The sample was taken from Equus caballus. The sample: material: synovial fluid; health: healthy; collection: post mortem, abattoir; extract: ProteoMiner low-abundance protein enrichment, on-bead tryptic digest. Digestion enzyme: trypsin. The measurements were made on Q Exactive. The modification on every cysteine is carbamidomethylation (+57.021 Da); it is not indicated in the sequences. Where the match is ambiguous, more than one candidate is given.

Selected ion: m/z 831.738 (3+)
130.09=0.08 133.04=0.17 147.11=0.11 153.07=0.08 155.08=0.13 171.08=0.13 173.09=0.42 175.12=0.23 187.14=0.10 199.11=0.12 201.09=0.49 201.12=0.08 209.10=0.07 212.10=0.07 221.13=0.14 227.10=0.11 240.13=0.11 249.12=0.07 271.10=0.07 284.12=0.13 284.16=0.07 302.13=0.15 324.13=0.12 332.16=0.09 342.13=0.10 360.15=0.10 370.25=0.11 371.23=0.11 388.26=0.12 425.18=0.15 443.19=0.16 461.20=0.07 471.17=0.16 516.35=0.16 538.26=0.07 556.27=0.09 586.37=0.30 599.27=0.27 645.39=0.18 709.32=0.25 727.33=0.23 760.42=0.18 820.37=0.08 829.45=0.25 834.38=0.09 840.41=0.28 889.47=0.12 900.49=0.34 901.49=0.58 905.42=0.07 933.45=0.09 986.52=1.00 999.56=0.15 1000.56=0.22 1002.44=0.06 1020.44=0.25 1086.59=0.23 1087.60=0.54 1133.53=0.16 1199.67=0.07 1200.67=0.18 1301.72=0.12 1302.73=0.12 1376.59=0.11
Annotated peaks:
147.11,y1
388.26,y3
516.35,y4
645.39,y5
760.42,y6
889.47,y7
986.52,y8
201.09,b2
302.13,b3
834.38,b7
905.42,b8
1020.44,b9
1133.53,b10
130.09,y1-NH3
370.25,y3-H2O
371.23,y3-NH3
284.12,b3-H2O
1002.44,b9-H2O
1376.59,b12-H2O
173.09,a2
324.13,internal-HAD
342.13,internal-PED
471.17,internal-PEDE
599.27,internal-PEDEK
727.33,internal-PEDEKQ
133.04,imm C(cam)
First choice: AETFTFHADICTLPEDEKQIK (prob. 0.99)
Mods: only the fixed ones
Bond coverage: 13 of 20
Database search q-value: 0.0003
Taxon: Equus caballus
Likely interfering peptide: SGSGATLSVAGADVQALR/2 at m/z 830.44, with y1 175.12, b5 360.15, b6 461.20, y5 586.37, y8 829.45, y9 900.49, y10 999.56, y11 1086.59, y12 1199.67